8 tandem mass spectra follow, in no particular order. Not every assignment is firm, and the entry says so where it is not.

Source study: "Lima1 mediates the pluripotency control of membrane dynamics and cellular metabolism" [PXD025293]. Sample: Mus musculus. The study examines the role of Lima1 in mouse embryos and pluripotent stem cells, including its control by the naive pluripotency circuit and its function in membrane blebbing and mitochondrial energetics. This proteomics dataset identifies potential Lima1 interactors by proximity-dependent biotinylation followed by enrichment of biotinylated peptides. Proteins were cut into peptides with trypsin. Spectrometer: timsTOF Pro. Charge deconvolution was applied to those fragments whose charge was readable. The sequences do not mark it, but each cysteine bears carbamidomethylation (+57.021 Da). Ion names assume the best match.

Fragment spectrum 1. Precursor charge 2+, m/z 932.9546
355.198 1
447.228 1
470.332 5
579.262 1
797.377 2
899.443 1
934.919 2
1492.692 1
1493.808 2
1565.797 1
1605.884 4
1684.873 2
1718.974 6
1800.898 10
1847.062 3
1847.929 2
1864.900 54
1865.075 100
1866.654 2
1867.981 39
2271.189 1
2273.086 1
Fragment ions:
y3 +YHK: 447.228
y13: 1492.692
y14++ +T: 797.377
b4-H2O: 355.198
p: 1864.900
What it could be:
- ATVTLGQAGM(ox)HATYYHK	0.60

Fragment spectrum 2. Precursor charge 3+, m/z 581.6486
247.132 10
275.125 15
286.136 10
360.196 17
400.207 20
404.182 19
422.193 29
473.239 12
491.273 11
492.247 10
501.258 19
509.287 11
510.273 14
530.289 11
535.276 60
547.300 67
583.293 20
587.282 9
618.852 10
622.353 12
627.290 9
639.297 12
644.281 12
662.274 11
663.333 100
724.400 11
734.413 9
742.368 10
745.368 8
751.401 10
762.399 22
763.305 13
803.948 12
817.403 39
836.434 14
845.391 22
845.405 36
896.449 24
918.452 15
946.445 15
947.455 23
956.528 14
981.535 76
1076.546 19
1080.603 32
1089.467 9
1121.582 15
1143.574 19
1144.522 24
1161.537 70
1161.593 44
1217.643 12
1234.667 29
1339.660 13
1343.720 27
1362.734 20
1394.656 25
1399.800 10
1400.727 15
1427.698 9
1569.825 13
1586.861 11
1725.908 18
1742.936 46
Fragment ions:
y5: 622.353
y8 +LT(-h2o)Y: 981.535
y8++: 491.273
y9 +V: 1080.603
b2 +HH: 275.125
b3 +F: 422.193
b4 +L: 535.276
b5 +Q: 663.333
b6 +V: 762.399
b9 +LT(-h2o)Y: 1121.582
b10 +L: 1234.667
b11 +Q: 1362.734
y4-NH3: 492.247
b3-H2O: 404.182
b6-NH3: 745.368
b10-NH3: 1217.643
a2: 247.132
p: 1742.936
What it could be:
- HHFLQVLT(-h2o)YLQAYK	0.85
Error: -3.7 ppm
Order not fixed by the main ion series: L7-Y9, A12-K14

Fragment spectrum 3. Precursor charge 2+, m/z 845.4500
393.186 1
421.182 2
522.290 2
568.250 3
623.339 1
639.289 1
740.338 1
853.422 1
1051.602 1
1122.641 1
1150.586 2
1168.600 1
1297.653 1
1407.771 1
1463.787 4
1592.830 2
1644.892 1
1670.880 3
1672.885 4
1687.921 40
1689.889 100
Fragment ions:
y4: 522.290
y5 +T: 623.339
y9: 1051.602
y10 +A: 1122.641
y13 +GHF: 1463.787
y14 +E: 1592.830
b4: 421.182
b5 +F: 568.250
b6 +A: 639.289
b7 +T: 740.338
b8 +I: 853.422
b11 +TLT: 1168.600
b11-H2O: 1150.586
b12-H2O: 1297.653
a4: 393.186
p: 1689.889
What it could be:
- PEGHFATITLTFIDK	0.90
Error: +4.8 ppm
Order not fixed by the main ion series: G3-H4, T9-L10, F12-K15

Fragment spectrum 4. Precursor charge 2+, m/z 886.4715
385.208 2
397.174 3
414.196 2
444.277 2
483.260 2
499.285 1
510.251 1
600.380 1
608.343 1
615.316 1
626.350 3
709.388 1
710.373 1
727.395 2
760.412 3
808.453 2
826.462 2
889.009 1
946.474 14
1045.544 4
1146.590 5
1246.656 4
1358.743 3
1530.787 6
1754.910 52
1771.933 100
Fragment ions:
y4: 444.277
y5 +R: 600.380
y6 +C: 760.412
y8 +GE: 946.474
y9 +V: 1045.544
y10 +T: 1146.590
y12 +IV: 1358.743
y14 +GD: 1530.787
b4: 414.196
b6 +IV: 626.350
b7 +T: 727.395
b8 +V: 826.462
b4-NH3: 397.174
b5-NH3: 510.251
b6-H2O: 608.343
b7-H2O: 709.388
b7-NH3: 710.373
b8-H2O: 808.453
p: 1771.933
int GDIV: 385.208
What it could be:
- QIGDIVTVGECRPLSK	0.99
Error: -0.8 ppm
Order not fixed by the main ion series: Q1-I2, G3-D4, I5-V6, G9-E10, P13-K16

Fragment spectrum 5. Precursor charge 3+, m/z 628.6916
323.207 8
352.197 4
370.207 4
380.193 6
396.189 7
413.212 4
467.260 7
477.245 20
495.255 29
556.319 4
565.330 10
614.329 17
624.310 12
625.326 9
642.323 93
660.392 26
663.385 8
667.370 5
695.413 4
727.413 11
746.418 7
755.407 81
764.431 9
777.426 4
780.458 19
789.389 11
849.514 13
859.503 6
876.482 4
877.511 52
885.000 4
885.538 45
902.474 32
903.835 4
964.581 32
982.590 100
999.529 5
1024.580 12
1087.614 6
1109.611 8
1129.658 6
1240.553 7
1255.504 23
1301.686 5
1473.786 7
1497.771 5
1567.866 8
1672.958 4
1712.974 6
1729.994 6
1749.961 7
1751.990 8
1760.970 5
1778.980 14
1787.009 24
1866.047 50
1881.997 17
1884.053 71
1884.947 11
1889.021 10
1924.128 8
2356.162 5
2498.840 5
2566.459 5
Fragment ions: none
What it could be: unassigned

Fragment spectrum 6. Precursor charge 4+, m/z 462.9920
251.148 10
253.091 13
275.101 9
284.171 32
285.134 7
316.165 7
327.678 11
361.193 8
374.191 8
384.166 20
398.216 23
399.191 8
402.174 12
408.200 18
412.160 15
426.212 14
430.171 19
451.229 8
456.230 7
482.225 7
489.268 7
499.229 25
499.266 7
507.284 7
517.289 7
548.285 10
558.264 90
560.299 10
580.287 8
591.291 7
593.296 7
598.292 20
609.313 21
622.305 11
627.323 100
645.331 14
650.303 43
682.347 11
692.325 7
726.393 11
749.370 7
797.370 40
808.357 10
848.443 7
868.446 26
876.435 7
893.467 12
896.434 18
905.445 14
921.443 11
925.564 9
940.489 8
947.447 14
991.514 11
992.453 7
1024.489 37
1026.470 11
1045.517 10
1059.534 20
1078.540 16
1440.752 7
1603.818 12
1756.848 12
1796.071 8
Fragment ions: none
What it could be: unknown

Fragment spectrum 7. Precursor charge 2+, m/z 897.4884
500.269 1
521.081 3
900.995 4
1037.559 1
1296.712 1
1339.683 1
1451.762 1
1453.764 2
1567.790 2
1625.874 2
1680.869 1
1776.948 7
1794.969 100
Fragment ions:
y9: 1037.559
y12 +NST: 1339.683
y14 +DL: 1567.790
y15 +I: 1680.869
What it could be:
- LIDLNSTHGTFLGHIR	0.90
Error: +2.1 ppm
Order not fixed by the main ion series: D3-L4, N5-T7, H8-R16

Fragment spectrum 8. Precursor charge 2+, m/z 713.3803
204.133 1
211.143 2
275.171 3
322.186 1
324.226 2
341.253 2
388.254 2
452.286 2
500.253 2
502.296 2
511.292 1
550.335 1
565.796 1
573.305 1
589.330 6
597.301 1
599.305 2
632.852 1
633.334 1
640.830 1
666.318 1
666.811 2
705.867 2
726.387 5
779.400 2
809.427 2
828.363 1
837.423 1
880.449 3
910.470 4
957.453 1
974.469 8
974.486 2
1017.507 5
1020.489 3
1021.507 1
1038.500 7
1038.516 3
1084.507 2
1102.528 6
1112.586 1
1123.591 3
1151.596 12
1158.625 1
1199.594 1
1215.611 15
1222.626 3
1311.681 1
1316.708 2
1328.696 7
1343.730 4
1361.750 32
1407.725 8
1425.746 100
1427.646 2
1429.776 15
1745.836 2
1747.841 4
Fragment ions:
y2 +GK: 204.133
y3 +A: 275.171
y4 +L: 388.254
y5 +N: 502.296
y6 +S: 589.330
y7 +H: 726.387
y9 +TM(ox): 974.469
y10 +Q: 1102.528
y11 +I: 1215.611
y12 +L: 1328.696
b2 +PL: 211.143
b3 +I: 324.226
b4 +Q: 452.286
b7 +TM(ox)H: 837.423
b9 +SN: 1038.500
b11 +LA: 1222.626
y9-CH4SO: 910.470
y10-H2O: 1084.507
y11-H2O++: 599.305
y12-NH3: 1311.681
b9-H2O: 1020.489
b11-CH4SO: 1158.625
a7: 809.427
p: 1425.746
What it could be:
- PLIQTM(ox)HSNLAGK	0.99
Error: +1.0 ppm
Order not fixed by the main ion series: T5-M6, G12-K13